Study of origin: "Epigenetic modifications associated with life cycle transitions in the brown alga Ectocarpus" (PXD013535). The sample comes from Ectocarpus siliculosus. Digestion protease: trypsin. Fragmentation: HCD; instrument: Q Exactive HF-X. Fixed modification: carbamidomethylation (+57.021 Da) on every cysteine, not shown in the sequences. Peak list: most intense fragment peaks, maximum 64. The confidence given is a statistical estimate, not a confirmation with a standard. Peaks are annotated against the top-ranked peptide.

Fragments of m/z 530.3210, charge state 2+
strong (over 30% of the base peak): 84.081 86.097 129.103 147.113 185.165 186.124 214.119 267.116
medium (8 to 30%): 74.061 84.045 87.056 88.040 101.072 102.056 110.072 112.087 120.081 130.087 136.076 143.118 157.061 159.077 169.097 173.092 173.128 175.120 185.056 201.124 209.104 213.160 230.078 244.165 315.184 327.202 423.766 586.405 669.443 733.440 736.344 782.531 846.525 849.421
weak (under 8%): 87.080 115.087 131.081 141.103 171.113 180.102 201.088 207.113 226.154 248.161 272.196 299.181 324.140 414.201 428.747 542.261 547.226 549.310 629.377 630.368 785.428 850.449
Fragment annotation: 147.113 is y1; 586.405 is y5; 733.440 is y6; 846.525 is y7; 423.766 is y7++; 214.119 is b2; 327.202 is b3; 129.103 is y1-H2O; 130.087 is y1-NH3; 669.443 is y6-CH4SO; 782.531 is y7-CH4SO; 87.056 is a1; 186.124 is a2; 84.081 is imm(K-NH3); 86.097 is imm(L/I); 112.087 is imm(R-NH3)
Peptide: NVIM[Oxidation]GIIRK (99%)
PTMs: oxidation on M4
Chemical formula: C46H86N14O12S
Calculated mass: 1058.6270 Da
Precursor mass error: +0.4 ppm
Share of listed intensity explained: 44%
Protein match: Adenylate kinase (adenylate, D7FV44)
Species: Ectocarpus siliculosus
Measured neutral mass: 1058.627 Da